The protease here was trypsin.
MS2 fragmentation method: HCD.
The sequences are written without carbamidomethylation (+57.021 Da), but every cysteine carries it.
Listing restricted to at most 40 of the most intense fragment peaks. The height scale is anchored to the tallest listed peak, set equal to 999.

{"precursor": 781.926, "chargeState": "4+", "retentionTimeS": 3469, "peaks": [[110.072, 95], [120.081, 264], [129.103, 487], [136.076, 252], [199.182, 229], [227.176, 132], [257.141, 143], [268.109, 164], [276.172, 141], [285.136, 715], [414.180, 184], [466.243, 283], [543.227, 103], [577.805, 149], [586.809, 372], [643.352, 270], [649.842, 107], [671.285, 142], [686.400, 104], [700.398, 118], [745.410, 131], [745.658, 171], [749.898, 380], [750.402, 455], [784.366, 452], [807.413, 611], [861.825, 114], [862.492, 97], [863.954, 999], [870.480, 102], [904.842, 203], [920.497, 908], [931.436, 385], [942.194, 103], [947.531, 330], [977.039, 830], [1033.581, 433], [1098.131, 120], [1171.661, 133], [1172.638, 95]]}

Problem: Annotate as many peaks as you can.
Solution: 863.954 is y15^2 | 920.497 is y16^2 | 977.039 is y17^2 | 285.136 is b2 | 807.413 is y14^2 | 750.402 is y13^2 isotope | 784.366 is b7 | 1033.581 is y18^2 | 931.436 is b8 | 749.898 is y13^2 | 586.809 is b10^2 | 466.243 is y4 | 643.352 is b11^2 | 120.081 is imm(F) | 199.182 is LL-CO internal | 414.180 is b3 | 577.805 is b10-H2O^2 | 257.141 is a2 | 671.285 is b6 | 276.172 is FK internal | 227.176 is LL internal | 649.842 is y11^2 | 543.227 is b4 | 110.072 is imm(H)

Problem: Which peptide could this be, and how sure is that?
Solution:
#1 FHEEAGIFKLLIIDSIMALFRVDFSGR (99%)

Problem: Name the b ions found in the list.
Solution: b2, b3, b4, b6, b7, b8, b10 and b11.

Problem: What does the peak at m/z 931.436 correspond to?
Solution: What appears at m/z 931.436 is b8, namely the first 8 residues (FHEEAGIF), charge 1+.